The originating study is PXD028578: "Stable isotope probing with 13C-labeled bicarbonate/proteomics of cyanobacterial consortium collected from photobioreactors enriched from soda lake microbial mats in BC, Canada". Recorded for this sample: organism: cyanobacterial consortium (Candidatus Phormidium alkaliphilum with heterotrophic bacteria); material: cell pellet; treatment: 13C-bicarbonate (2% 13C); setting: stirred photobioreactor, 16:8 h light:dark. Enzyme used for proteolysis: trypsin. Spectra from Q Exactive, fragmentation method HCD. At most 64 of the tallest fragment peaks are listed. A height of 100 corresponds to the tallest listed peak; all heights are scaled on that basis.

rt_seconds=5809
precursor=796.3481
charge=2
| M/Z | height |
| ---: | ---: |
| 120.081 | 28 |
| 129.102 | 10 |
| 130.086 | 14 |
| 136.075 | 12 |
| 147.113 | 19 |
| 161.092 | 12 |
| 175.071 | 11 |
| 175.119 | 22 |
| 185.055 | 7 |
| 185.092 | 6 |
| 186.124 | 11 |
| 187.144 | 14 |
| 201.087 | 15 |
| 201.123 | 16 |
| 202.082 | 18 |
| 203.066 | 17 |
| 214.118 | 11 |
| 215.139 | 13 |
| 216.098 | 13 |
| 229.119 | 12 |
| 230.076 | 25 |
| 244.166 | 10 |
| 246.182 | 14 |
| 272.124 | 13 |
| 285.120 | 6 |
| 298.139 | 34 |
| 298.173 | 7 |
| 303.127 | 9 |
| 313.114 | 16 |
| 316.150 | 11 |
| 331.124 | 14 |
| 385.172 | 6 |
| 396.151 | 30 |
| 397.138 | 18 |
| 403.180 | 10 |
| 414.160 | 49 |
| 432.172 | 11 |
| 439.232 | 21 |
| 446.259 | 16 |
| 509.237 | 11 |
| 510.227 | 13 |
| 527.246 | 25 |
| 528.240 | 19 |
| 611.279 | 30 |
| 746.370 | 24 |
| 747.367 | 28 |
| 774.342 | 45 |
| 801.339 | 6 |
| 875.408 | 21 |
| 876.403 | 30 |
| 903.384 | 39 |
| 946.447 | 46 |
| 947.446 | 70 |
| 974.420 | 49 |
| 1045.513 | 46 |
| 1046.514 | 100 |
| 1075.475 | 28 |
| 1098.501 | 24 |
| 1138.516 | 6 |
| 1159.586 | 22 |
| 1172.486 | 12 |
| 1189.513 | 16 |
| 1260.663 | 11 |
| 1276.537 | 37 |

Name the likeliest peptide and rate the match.
DSISNTAEYGDYTR - 99%

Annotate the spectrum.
{"y8": 974.420, "y6": 774.342, "y7": 903.384, "y11": 1276.537, "b3-18": 298.139, "y5": 611.279, "y9": 1075.475, "y1": 175.119, "y3": 439.232, "b2": 203.066, "y10": 1189.513, "y10-17": 1172.486, "imm. Y": 136.075, "b3": 316.150, "a2": 175.071, "b4": 403.180, "b2-18": 185.055, "b4-18": 385.172}